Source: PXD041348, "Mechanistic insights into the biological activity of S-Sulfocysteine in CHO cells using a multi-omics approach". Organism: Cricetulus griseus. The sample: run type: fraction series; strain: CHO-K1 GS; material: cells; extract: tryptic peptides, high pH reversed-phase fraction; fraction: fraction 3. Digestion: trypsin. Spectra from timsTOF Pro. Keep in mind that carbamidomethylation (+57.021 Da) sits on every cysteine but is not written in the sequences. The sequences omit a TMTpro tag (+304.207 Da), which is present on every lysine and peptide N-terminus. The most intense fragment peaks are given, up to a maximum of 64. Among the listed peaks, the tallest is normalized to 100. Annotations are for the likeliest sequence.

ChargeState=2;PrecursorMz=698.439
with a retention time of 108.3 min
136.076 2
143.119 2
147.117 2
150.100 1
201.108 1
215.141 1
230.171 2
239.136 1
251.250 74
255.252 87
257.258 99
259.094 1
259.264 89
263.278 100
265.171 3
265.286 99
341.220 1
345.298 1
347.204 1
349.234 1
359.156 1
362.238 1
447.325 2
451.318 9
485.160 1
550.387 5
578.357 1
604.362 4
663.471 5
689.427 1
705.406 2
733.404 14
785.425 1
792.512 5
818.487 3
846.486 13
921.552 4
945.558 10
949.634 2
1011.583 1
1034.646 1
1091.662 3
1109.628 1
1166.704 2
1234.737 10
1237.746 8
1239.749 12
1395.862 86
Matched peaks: 451.318 -> y1+, 550.387 -> y2+, 663.471 -> y3+, 792.512 -> y4+, 921.552 -> y5+, 1034.646 -> y6+, 362.238 -> b1+, 604.362 -> b3+, 733.404 -> b4+, 846.486 -> b5+, 945.558 -> b6+, 447.325 -> a2+, 705.406 -> a4+, 818.487 -> a5+, 689.427 -> precursor-H2O++, 1395.862 -> precursor+
Candidates, best first:
1. GLEELVK	90%
Molecular formula: C51[13C]14H112N10[15N]4O18; Share of listed intensity explained: 21%; Order not shown by the fragments: none